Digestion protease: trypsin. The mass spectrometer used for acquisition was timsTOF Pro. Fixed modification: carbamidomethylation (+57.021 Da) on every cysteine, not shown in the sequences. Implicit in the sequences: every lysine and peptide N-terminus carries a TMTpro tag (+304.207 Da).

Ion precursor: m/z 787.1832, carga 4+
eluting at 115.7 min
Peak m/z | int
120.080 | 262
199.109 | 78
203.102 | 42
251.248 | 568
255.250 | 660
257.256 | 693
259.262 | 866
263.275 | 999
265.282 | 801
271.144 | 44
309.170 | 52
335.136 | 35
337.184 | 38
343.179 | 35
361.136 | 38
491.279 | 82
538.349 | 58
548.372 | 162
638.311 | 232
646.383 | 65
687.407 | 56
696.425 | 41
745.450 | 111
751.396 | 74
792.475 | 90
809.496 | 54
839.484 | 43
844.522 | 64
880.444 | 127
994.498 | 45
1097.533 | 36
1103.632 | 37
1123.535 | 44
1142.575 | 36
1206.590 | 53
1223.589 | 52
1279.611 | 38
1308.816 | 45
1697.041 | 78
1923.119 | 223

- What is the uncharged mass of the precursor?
  3144.704 Da [(m/z − 1.00728) × 4].

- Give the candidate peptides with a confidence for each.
  DAM(ox)LENQTPELFQDVNKPK
Match confidence: 0.99

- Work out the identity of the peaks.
  immonium F 120.080
b2 491.279
y2 548.372
b3 638.311
b4 751.396
y8++ 792.475
b5 880.444
b6 994.498
b8 1223.589
y6 1308.816
y9 1697.041
y11 1923.119